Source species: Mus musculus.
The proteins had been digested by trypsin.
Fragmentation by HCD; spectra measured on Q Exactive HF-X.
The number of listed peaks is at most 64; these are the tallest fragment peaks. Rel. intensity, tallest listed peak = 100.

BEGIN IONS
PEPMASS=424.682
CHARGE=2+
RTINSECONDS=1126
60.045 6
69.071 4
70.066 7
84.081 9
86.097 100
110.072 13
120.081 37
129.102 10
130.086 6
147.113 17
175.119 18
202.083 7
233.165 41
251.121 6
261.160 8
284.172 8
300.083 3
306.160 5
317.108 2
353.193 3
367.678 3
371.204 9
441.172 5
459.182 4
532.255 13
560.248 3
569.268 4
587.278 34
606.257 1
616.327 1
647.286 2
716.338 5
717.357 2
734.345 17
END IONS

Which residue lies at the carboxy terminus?
It is arginine (R).

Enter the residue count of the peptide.
It contains 7 residues.

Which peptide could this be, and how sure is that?
#1 SNDPEMR | confident

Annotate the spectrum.
60.045 (a_1), 70.066 (immonium P), 175.119 (y_1), 202.083 (b_2), 300.083 (b_3-NH3), 306.160 (y_2), 317.108 (b_3), 532.255 (y_4), 647.286 (y_5)

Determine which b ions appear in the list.
b2 and b3.

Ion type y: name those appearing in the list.
y1, y2, y4 and y5.

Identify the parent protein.
Transcription factor E3 (Tfe3, Q64092), residues 375 to 381.

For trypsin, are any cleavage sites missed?
The peptide contains none.